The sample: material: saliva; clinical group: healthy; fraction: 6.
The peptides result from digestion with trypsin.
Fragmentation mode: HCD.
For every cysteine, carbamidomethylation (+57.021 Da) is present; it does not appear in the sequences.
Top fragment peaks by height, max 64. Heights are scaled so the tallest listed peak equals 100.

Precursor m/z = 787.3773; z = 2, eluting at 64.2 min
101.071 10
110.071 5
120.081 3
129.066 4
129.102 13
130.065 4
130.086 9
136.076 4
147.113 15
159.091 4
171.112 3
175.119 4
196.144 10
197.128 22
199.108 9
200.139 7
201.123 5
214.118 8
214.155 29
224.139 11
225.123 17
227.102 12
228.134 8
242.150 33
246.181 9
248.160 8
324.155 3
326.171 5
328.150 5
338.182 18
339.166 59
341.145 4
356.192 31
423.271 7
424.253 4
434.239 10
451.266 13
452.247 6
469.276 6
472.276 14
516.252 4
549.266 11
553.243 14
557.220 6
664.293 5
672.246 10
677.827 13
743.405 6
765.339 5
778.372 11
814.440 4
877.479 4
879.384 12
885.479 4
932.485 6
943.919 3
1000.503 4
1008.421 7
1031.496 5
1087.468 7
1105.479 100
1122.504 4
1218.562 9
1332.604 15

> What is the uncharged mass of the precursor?
That works out to 1572.740 Da: (m/z − 1.00728) × 2.

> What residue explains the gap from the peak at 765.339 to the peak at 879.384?
The peaks are 114.045 apart, matching asparagine (N) with residue mass 114.043.

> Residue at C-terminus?
That is lysine (K).

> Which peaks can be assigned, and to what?
147.113,y(1)
248.160,y(2)
434.239,y(3)
549.266,y(4)
664.293,y(5)
765.339,y(6)
879.384,y(7)
1008.421,y(8)
1105.479,y(9)
553.243,y(9)^2
1218.562,y(10)
1332.604,y(11)
242.150,b(2)
356.192,b(3)
469.276,b(4)
129.102,y(1)-H2O
130.086,y(1)-NH3
1087.468,y(9)-H2O
224.139,b(2)-H2O
225.123,b(2)-NH3
338.182,b(3)-H2O
339.166,b(3)-NH3
451.266,b(4)-H2O
452.247,b(4)-NH3
1122.504,b(10)-H2O
101.071,a(1)
214.155,a(2)
778.372,precursor-H2O^2
199.108,int(PE-CO)
200.139,int(LN-CO)
227.102,int(PE)
228.134,int(LN)
341.145,int(PEN)
557.220,int(PENTD)
672.246,int(PENTDD)
159.091,imm. W

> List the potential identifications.
#1 QLNLPENTDDWTK [confident, 99%]

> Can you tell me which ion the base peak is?
The signal at m/z 1105.479 is annotated y(9): the last 9 residues (PENTDDWTK), charge 1+.

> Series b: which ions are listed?
b2, b3 and b4.

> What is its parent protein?
Sterile alpha motif domain-containing protein 9 (SAMD9, Q5K651), residues 4 to 16.